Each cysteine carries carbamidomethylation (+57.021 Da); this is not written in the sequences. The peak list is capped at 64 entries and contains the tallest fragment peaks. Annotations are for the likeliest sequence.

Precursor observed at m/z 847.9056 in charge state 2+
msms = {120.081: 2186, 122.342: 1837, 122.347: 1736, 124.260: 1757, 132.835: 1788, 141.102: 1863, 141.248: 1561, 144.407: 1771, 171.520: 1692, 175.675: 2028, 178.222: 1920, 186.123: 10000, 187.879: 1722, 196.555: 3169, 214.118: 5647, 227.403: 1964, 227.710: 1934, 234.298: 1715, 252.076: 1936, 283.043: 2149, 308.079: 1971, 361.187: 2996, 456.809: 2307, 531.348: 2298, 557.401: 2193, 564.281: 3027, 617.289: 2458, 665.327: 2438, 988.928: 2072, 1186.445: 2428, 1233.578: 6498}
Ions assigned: immonium F at 120.081; a2 at 186.123; b2 at 214.118; b3 at 361.187; y5 at 564.281; y11^2+ at 617.289; y6 at 665.327; y11 at 1233.578
Assignment: NVFTPDEQVTVTCGK, very likely
Mass error: -0.9 ppm
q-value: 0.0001
Neutral mass: 1693.797 Da
Order taken from the database: N1-V2, P5-V9, V11-K15

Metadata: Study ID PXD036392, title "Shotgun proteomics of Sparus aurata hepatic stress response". Organism: Sparus aurata. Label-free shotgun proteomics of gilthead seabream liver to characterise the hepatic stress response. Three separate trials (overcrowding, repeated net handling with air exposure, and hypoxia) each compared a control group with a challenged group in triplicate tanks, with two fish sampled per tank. Conditions of this sample: material: liver; trial: overcrowding; time: 54 days. The digesting enzyme was trypsin. The experiment used Q Exactive as its mass spectrometer.